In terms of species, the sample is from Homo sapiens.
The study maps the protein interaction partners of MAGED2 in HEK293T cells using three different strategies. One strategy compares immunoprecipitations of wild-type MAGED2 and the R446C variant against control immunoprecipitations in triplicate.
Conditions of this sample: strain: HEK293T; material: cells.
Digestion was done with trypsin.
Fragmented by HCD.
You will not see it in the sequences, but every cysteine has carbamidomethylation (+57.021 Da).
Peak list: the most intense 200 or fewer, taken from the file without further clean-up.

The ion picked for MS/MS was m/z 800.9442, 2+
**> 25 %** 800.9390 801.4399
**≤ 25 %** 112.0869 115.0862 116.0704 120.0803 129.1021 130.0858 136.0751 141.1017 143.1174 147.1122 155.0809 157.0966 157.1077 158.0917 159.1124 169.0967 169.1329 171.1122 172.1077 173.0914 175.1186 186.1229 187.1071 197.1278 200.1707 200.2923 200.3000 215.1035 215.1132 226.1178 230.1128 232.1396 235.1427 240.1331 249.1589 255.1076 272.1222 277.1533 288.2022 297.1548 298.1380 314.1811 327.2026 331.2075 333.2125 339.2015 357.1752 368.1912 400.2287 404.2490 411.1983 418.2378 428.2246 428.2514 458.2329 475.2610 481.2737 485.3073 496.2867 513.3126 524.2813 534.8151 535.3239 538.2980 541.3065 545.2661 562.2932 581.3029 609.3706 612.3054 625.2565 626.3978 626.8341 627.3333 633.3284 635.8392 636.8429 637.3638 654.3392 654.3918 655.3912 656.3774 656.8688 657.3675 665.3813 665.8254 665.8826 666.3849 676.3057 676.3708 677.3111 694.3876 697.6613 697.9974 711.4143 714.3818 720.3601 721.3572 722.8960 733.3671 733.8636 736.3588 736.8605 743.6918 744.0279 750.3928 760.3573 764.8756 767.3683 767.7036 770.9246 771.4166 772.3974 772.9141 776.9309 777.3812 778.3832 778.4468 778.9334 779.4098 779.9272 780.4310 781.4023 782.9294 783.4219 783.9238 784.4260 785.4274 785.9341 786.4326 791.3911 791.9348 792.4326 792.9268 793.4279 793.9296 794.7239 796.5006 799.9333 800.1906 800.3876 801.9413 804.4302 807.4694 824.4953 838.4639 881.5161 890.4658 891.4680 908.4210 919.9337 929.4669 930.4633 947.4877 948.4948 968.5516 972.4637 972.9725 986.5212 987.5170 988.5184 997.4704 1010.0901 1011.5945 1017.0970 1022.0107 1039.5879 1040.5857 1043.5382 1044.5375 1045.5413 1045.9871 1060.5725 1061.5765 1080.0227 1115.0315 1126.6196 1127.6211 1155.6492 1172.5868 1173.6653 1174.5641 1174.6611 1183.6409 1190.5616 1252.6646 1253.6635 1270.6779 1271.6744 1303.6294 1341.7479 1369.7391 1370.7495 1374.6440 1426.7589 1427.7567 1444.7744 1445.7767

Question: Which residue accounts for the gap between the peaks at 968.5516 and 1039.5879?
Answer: A difference of 71.0363 is observed; it matches alanine (A), residue mass 71.0371.

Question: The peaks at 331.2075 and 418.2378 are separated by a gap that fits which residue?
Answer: Gap: 87.0303 | Match: serine (S) | Residue mass: 87.0320

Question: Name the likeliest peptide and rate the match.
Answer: GVDRLLGLGSASGSVGR
Conf.: 99%

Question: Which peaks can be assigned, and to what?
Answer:
imm(R-NH3) 112.0869
a2 129.1021
int(LG-CO) 143.1174
b2 157.0966
y1-H2O 157.1077
y1-NH3 158.0917
int(SV-CO) 159.1124
int(SV-H2O) 169.0967
int(LG) 171.1122
y1 175.1186
int(SV) 187.1071
int(VD) 215.1035
y2-NH3 215.1132
y2 232.1396
b3 272.1222
y3-NH3 314.1811
y3 331.2075
y4-H2O 400.2287
b4-NH3 411.1983
y4 418.2378
b4 428.2246
y5-NH3 458.2329
y5 475.2610
a5 513.3126
b5-NH3 524.2813
b5 541.3065
y6-NH3 545.2661
y6 562.2932
a6 626.3978
b14-H2O^2+ 626.8341
b14-H2O^2+ 13C 627.3333
y7 633.3284
b14^2+ 635.8392
b6-NH3 637.3638
b6 654.3918
b6 13C 655.3912
y14-H2O^2+ 656.3774
y14-NH3^2+ 656.8688
y14-NH3^2+ 13C 657.3675
y14^2+ 665.3813
y14^2+ 13C 665.8826
y14^2+ 13C2 666.3849
b15-H2O^2+ 676.3708
b7-NH3 694.3876
b7 711.4143
y15-NH3^2+ 714.3818
y8 720.3601
y8 13C 721.3572
y15^2+ 722.8960
y9-NH3 760.3573
y9 777.3812
y9 13C 778.3832
precursor-H2O^2+ 791.9348
precursor-H2O^2+ 13C 792.4326
a8 796.5006
precursor^2+ 800.9390
precursor^2+ 13C 801.4399
precursor^2+ 13C2 801.9413
b8-NH3 807.4694
b8 824.4953
b9 881.5161
y10 890.4658
y10 13C 891.4680
y11-NH3 930.4633
y11 947.4877
y11 13C 948.4948
b10 968.5516
a11 1011.5945
b11 1039.5879
b11 13C 1040.5857
y12-NH3 1043.5382
y12 1060.5725
y12 13C 1061.5765
b12 1126.6196
b12 13C 1127.6211
y13-H2O 1155.6492
y13 1173.6653
y13 13C 1174.6611
b13 1183.6409
b14-H2O 1252.6646
b14-H2O 13C 1253.6635
b14 1270.6779
b14 13C 1271.6744
a15 1341.7479
b15 1369.7391
b15 13C 1370.7495
b16 1426.7589
b16 13C 1427.7567
y15 1444.7744
y15 13C 1445.7767

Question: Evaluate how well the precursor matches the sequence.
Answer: The m/z calculates to 800.9419, so the error is +2.9 ppm.

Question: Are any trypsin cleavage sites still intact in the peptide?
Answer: Total missed: 1 (after R4).

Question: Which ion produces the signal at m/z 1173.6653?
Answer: It is y13 at m/z 1173.6653: the last 13 residues (LLGLGSASGSVGR), charge 1+.